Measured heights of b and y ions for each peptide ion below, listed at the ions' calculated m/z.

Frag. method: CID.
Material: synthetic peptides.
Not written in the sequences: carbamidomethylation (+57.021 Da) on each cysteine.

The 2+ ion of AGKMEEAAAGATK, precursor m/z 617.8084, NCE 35
1) mz:248.160 ab:6 y2
2) mz:257.161 ab:13 b3
3) mz:295.169 ab:1 y7++
4) mz:319.198 ab:7 y3
5) mz:323.647 ab:1 b6++
6) mz:359.165 ab:5 b7++
7) mz:376.219 ab:23 y4
8) mz:388.201 ab:38 b4
9) mz:394.684 ab:4 b8++
10) mz:424.211 ab:1 y9++
11) mz:430.203 ab:3 b9++
12) mz:447.256 ab:31 y5
13) mz:458.713 ab:7 b10++
14) mz:517.244 ab:48 b5
15) mz:518.293 ab:33 y6
16) mz:544.756 ab:18 b12++
17) mz:553.779 ab:62 y11++
18) mz:582.290 ab:41 y12++
19) mz:589.330 ab:55 y7
20) mz:646.286 ab:16 b6
21) mz:717.324 ab:17 b7
22) mz:718.373 ab:61 y8
23) mz:788.361 ab:13 b8
24) mz:847.416 ab:100 y9
25) mz:859.398 ab:15 b9
26) mz:916.419 ab:6 b10
27) mz:978.456 ab:94 y10
28) mz:987.456 ab:11 b11
29) mz:1088.504 ab:25 b12
30) mz:1106.551 ab:4 y11

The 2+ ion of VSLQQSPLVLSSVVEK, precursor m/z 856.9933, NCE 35
1) mz:276.155 ab:4 y2
2) mz:300.192 ab:1 b3
3) mz:375.224 ab:8 y3
4) mz:428.250 ab:11 b4
5) mz:474.292 ab:5 y4
6) mz:487.300 ab:1 y9++
7) mz:556.309 ab:16 b5
8) mz:561.324 ab:8 y5
9) mz:579.342 ab:1 y11++
10) mz:643.341 ab:17 b6
11) mz:643.372 ab:17 y12++
12) mz:648.356 ab:30 y6
13) mz:707.401 ab:16 y13++
14) mz:740.394 ab:2 b7
15) mz:761.440 ab:55 y7
16) mz:763.943 ab:29 y14++
17) mz:807.459 ab:7 y15++
18) mz:860.509 ab:1 y8
19) mz:952.546 ab:21 b9
20) mz:973.593 ab:5 y9
21) mz:1065.630 ab:12 b10
22) mz:1070.646 ab:100 y10
23) mz:1152.662 ab:5 b11
24) mz:1157.678 ab:86 y11
25) mz:1239.694 ab:2 b12
26) mz:1285.736 ab:42 y12
27) mz:1338.763 ab:5 b13
28) mz:1413.795 ab:4 y13
29) mz:1437.831 ab:6 b14
30) mz:1526.879 ab:1 y14
31) mz:1566.874 ab:3 b15
32) mz:1613.911 ab:1 y15

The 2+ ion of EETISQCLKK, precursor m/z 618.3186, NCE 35
1) mz:259.092 ab:5 b2
2) mz:275.208 ab:5 y2
3) mz:360.140 ab:9 b3
4) mz:382.210 ab:3 y6++
5) mz:388.292 ab:4 y3
6) mz:438.752 ab:5 y7++
7) mz:473.224 ab:2 b4
8) mz:489.276 ab:44 y8++
9) mz:545.266 ab:7 b9++
10) mz:548.323 ab:14 y4
11) mz:553.797 ab:18 y9++
12) mz:560.256 ab:2 b5
13) mz:676.381 ab:14 y5
14) mz:688.315 ab:1 b6
15) mz:763.413 ab:100 y6
16) mz:848.345 ab:1 b7
17) mz:876.497 ab:24 y7
18) mz:961.430 ab:5 b8
19) mz:977.545 ab:26 y8
20) mz:1089.525 ab:7 b9
21) mz:1106.587 ab:1 y9

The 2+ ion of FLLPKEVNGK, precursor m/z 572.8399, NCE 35
1) mz:204.134 ab:1 y2
2) mz:261.160 ab:38 b2
3) mz:300.199 ab:1 b5++
4) mz:318.177 ab:1 y3
5) mz:337.695 ab:3 y6++
6) mz:374.244 ab:8 b3
7) mz:386.222 ab:13 y7++
8) mz:414.255 ab:1 b7++
9) mz:417.246 ab:4 y4
10) mz:442.764 ab:44 y8++
11) mz:471.276 ab:1 b8++
12) mz:471.297 ab:1 b4
13) mz:499.306 ab:6 y9++
14) mz:499.787 ab:6 b9++
15) mz:546.288 ab:5 y5
16) mz:599.392 ab:1 b5
17) mz:674.383 ab:6 y6
18) mz:728.434 ab:2 b6
19) mz:771.436 ab:100 y7
20) mz:827.503 ab:2 b7
21) mz:884.520 ab:20 y8
22) mz:941.545 ab:2 b8
23) mz:997.604 ab:1 y9
24) mz:998.567 ab:1 b9